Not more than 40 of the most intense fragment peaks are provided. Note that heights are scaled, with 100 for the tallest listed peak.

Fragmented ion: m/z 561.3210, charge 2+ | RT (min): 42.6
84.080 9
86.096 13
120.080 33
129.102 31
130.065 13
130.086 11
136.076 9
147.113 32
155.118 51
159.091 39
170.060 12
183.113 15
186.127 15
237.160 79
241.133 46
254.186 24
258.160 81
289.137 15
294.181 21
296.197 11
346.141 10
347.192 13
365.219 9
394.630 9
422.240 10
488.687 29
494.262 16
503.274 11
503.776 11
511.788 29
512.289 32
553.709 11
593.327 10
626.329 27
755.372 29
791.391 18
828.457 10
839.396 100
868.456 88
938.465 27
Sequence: (+26.02)-VKLEGFGAFK
Probability: 70%
Next best: other - 30%
Observed mass: 1120.627 Da
Assignments:
84.080 9 imm K-NH3
86.096 13 imm L/I
120.080 33 imm F
129.102 31 y1-H2O
130.065 13 unassigned
130.086 11 y1-NH3
136.076 9 unassigned
147.113 32 y1
155.118 51 unassigned
159.091 39 unassigned
170.060 12 unassigned
183.113 15 unassigned
186.127 15 unassigned
237.160 79 b2-NH3
241.133 46 unassigned
254.186 24 b2
258.160 81 unassigned
289.137 15 unassigned
294.181 21 y2
296.197 11 unassigned
346.141 10 unassigned
347.192 13 unassigned
365.219 9 y3
394.630 9 unassigned
422.240 10 y4
488.687 29 unassigned
494.262 16 unassigned
503.274 11 unassigned
503.776 11 unassigned
511.788 29 unassigned
512.289 32 unassigned
553.709 11 unassigned
593.327 10 unassigned
626.329 27 y6
755.372 29 y7
791.391 18 unassigned
828.457 10 b8
839.396 100 unassigned
868.456 88 y8
938.465 27 unassigned

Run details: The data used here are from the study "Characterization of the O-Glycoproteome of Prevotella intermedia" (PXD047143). Material from Prevotella intermedia ATCC 25611 = DSM 20706 was analysed. Conditions of this sample: strain: ATCC 25611. Protease for the digest: trypsin. The mass spectrometer was Orbitrap Fusion Lumos.